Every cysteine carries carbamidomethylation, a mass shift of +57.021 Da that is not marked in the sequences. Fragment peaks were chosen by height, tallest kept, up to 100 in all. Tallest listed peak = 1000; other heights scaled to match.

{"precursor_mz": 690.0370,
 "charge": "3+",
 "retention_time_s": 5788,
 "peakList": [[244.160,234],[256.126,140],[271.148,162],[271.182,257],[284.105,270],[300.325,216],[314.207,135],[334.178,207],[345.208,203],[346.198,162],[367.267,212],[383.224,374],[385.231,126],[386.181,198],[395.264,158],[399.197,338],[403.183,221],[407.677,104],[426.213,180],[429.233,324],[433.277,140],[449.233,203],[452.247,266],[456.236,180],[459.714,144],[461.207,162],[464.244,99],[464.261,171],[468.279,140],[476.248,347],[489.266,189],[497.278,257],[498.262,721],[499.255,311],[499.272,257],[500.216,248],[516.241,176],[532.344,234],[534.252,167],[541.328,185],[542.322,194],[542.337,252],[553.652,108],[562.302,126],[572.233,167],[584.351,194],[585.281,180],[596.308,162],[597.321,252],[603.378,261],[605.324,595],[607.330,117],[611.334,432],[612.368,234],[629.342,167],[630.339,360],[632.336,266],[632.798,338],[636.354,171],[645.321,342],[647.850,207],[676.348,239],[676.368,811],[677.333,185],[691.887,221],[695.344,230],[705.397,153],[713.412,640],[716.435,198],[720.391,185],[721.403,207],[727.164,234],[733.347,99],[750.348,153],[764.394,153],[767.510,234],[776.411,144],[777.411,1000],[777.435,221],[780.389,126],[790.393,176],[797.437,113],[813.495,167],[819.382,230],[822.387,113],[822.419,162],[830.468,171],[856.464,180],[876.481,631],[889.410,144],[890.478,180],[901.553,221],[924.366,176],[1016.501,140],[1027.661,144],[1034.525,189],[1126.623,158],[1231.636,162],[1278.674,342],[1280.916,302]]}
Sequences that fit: {"TDVLSLFPATFVTATM[Oxidation]IPK": "high, 90%"}
Modified residues: oxidation on M16 | Chemical formula: C96H154N20O28S | Mass error: -3.4 ppm | Explained intensity: 27% | Bonds covered: 8 of 18 | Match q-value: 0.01 | Precursor neutral mass: 2067.089 Da | Residues whose order the peaks leave open: T1-L4, S5-L6, P8-F11, T15-I17, P18-K19
Matched peaks: y2 = 244.16, internal LSL = 314.21, b4 = 429.23, b5-H2O = 498.26, y5-CH4SO = 541.33, y5 = 605.32, b6-H2O = 611.33, y6-CH4SO = 612.37, b6 = 629.34, y6 = 676.37, y7-CH4SO = 713.41, y13^2+ = 720.39, b7 = 776.41, y7 = 777.41, y8 = 876.48

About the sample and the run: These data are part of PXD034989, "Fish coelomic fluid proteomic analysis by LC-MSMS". The peptides result from digestion with trypsin. Acquisition was done on timsTOF Pro.